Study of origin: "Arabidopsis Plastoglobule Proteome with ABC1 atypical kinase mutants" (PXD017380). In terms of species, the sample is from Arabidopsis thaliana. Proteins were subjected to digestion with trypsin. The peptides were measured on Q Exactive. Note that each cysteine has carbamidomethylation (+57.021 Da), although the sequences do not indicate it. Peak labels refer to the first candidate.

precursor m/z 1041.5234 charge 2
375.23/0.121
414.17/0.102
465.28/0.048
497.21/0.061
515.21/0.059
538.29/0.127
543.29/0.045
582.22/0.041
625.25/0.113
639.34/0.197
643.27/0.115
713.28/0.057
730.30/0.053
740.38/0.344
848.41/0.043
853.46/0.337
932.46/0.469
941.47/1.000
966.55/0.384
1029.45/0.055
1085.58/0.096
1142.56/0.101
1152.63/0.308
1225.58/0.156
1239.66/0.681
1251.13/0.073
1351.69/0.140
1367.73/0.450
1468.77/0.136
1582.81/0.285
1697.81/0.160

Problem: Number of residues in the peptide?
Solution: Its length is 18 residues.

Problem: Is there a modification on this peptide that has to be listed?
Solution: No, there is none to report.

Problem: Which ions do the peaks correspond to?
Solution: 538.29 y4 | 639.34 y5 +T | 740.38 y6 +T | 853.46 y7 +L | 966.55 y8 +L | 1152.63 y9 +W | 1239.66 y10 +S | 1367.73 y11 +Q | 1468.77 y12 +T | 1582.81 y13 +N | 1697.81 y14 +D | 941.47 y16^2 +PS | 932.46 y16-H2O^2 | 515.21 int PSDNT | 643.27 int PSDNTQ

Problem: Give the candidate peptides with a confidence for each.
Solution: {"SLPSDNTQSWLLTTYLDK": 0.99}